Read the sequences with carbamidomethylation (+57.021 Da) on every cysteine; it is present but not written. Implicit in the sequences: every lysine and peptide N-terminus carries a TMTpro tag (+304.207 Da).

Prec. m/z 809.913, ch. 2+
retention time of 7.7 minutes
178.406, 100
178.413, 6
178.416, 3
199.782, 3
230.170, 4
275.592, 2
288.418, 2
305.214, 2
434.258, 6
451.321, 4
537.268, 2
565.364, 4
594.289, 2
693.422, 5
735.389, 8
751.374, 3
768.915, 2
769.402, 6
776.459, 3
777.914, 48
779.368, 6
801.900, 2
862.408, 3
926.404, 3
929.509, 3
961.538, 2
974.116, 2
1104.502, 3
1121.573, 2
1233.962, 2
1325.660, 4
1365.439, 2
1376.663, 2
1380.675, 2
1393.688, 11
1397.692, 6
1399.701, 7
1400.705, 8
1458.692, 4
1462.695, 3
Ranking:
1. ECGQM[+15.9949]QNK [90%]
Mods: oxidation on M5; Elemental formula: C53[13C]14H113N15[15N]4O22S2; Calculated monoisotopic mass: 1617.8100 Da; Explained intensity: 33%; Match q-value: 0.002; Protein match: UBX domain-containing protein 7 (UBXN7, O94888); Organism: Homo sapiens; Measured neutral mass: 1617.811 Da; Residues the ladder does not order: G3-Q4
Ions assigned: y1 +K (451.32) | y2 +N (565.36) | y3 +Q (693.42) | b1 +E (434.26) | b2 +C (594.29) | b4 +GQ (779.37) | b5 +M[+15.9949] (926.40) | y4-CH4SO (776.46) | y6-CH4SO (961.54) | y7-CH4SO (1121.57) | b5-CH4SO (862.41) | b7-CH4SO (1104.50) | a4 (751.37) | precursor-CH4SO^2 (777.91) | intact tag (305.21)

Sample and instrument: Sample origin: Homo sapiens. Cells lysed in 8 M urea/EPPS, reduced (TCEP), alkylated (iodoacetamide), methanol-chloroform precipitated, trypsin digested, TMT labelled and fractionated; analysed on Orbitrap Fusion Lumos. Protein digestion was performed with trypsin. How were the spectra acquired? On Orbitrap Fusion Lumos, using HCD.